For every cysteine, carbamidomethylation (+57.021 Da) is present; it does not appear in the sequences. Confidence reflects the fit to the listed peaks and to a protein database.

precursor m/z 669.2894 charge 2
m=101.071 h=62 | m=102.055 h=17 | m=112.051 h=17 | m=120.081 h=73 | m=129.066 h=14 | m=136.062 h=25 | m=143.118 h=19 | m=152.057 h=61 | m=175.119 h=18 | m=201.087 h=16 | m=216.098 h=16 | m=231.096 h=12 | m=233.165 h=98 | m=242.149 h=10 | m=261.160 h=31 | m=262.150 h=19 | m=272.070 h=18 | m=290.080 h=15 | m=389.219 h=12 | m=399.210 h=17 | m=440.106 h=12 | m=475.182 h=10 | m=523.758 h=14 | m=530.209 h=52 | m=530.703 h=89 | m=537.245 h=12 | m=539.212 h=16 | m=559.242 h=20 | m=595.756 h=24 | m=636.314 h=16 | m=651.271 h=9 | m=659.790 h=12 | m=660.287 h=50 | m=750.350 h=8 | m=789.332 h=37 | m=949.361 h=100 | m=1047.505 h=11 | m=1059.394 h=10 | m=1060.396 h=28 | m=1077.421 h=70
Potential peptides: {"FLQCETCHSR": "99%"}
PTMs: only the fixed ones
Molecular formula: C54H84N18O18S2
Monoisotopic mass: 1336.5652 Da
Backbone bonds with an ion: 9 of 9
Source protein: Eukaryotic translation initiation factor 2 subunit 2 (EIF2S2, P20042)
Identified fragments:
  101.071 Q immonium
  102.055 E immonium
  120.081 F immonium
  175.119 y1
  231.096 int(ET)
  233.165 a2
  242.149 int(LQ)
  261.160 b2
  262.150 y2
  272.070 int(CE-18)
  290.080 int(CE)
  389.219 b3
  399.210 y3
  475.182 y7(2+)
  530.209 b8-17(2+)
  530.703 y8-17(2+)
  539.212 y8(2+)
  559.242 y4
  595.756 y9(2+)
  660.287 y5
  789.332 y6
  949.361 y7
  1059.394 b8-17
  1060.396 y8-17
  1077.421 y8

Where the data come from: The sample originates from Homo sapiens. Recorded for this sample: run type: fraction series; strain: Hep3B; material: cells; health: hepatocellular carcinoma; method: Q Exactive, data-dependent LC-MS/MS; fraction: fraction 4. Fragmentation = HCD.